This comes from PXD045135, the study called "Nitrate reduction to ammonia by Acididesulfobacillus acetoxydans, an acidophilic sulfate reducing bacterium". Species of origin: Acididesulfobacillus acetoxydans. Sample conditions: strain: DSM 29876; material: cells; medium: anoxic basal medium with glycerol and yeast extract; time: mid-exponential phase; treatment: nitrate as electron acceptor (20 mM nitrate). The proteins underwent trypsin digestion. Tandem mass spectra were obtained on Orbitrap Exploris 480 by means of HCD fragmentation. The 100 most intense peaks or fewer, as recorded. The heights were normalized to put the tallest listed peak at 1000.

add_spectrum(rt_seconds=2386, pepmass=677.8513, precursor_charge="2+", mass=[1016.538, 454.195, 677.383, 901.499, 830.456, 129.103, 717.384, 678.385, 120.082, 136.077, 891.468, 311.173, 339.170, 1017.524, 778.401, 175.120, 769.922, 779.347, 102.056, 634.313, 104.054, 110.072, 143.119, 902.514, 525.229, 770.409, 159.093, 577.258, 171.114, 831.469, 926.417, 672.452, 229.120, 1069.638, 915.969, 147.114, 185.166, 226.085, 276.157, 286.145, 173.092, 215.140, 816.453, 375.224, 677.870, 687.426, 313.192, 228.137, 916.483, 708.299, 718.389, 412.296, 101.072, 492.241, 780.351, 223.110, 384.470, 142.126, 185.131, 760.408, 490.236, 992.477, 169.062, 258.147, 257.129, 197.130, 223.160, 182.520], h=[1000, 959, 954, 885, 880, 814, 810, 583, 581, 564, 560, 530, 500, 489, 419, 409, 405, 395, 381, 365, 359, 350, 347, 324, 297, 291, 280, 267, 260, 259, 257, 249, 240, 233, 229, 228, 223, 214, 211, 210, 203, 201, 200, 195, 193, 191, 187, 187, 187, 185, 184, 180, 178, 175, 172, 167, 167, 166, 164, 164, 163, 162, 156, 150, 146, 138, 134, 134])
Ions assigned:
mz,ion
147.114,y1
276.157,y2
375.224,y3
717.384,y6
830.456,y7
901.499,y8
1016.538,y9
169.062,b2
226.085,b3
339.170,b4
454.195,b5
525.229,b6
129.103,y1-H2O
258.147,y2-H2O
311.173,a4
102.056,imm E
718.389,y6+i
Match: AN[-17.0265]GLDALNDLVEK
Probability correct: 70%
Close rivals: anything else [30%]
Observed mass: 1353.688 Da